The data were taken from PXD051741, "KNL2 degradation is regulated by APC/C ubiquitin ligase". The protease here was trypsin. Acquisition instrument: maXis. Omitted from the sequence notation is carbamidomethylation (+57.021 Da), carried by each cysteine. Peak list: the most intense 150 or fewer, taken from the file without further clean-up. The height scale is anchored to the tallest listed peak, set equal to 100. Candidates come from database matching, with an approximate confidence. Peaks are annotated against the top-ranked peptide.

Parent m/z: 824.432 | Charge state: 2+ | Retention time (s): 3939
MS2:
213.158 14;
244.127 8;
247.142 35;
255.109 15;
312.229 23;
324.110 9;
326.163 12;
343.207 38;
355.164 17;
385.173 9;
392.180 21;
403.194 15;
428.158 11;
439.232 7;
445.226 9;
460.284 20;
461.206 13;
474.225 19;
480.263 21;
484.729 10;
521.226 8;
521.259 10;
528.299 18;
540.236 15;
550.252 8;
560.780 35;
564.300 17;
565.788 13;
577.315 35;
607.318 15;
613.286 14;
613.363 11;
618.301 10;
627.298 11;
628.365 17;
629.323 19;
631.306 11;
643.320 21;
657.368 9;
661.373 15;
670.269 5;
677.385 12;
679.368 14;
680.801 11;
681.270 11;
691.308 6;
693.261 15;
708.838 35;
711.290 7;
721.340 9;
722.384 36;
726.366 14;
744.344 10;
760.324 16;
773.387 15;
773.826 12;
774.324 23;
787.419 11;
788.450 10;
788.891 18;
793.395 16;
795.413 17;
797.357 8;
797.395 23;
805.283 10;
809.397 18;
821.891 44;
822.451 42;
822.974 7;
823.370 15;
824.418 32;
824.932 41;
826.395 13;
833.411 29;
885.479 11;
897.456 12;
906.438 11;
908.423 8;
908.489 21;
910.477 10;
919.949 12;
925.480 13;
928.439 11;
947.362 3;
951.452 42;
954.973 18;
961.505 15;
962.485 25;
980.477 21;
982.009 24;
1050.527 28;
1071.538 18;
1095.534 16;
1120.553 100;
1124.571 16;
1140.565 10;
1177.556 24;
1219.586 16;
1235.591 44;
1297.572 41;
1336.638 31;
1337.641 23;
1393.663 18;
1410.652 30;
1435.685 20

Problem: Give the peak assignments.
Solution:
ion	m/z
b2	213.16
b3	312.23
y4	460.28
b5	528.30
y10^2+	560.78
y11^2+	618.30
y6	722.38
b8-H2O	809.40
y8	908.49
y10	1120.55
y11	1235.59
y12	1336.64
y12 13C	1337.64
y13	1435.69

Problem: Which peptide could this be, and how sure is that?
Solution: IVVTDPDSVFDALTR
Match probability: 99%

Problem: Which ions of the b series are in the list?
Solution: b2, b3 and b5.

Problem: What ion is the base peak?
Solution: The peak at m/z 1120.553 is y10: the last 10 residues (PDSVFDALTR), charge 1+.